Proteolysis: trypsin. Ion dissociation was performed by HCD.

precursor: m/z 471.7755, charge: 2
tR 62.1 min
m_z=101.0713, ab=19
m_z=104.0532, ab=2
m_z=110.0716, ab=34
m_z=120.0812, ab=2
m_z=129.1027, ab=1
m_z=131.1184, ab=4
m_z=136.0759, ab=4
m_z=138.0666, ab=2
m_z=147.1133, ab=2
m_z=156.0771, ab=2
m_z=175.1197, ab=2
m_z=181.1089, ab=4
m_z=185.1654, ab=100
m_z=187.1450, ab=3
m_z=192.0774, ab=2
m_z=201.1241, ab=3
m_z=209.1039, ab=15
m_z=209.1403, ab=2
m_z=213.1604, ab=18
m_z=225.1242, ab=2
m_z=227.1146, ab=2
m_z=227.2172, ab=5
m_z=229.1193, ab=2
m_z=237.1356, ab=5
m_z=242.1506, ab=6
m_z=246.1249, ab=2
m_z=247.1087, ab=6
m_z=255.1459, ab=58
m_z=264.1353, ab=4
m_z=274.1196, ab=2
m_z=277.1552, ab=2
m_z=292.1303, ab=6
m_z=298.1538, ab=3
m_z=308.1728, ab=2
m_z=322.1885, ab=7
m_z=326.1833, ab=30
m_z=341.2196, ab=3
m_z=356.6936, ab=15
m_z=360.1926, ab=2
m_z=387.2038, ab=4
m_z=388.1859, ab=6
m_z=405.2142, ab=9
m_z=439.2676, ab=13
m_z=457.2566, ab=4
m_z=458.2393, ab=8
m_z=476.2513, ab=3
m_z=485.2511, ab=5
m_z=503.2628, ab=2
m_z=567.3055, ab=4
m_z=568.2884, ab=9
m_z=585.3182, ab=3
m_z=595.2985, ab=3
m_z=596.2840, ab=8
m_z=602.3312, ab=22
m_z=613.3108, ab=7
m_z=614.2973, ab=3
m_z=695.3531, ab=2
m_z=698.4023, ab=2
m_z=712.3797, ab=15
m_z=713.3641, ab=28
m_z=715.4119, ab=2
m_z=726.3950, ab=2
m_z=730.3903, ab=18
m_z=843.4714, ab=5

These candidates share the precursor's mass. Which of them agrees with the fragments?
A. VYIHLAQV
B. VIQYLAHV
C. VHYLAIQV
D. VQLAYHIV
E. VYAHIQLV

B, namely VIQYLAHV. How many b and y ions match? 1 for A, 8 for B, 2 for C, 6 for D and 3 for E.

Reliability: secure
Identified fragments: Imm-Q 101.07 | Imm-H 110.07 | Imm-Y 136.08 | int(AH-CO) 181.11 | a2 185.17 | int(AH) 209.10 | b2 213.16 | y2-H2O 237.14 | int(IQ) 242.15 | y2 255.15 | int(QY-CO) 264.14 | int(YL) 277.16 | int(QY) 292.13 | y3-H2O 308.17 | int(LAH) 322.19 | y3 326.18 | b3 341.22 | int(IQY) 405.21 | y4 439.27 | int(QYLA) 476.25 | int(YLAH) 485.25 | y5 602.33 | y6-NH3 713.36 | y6 730.39 | y7 843.47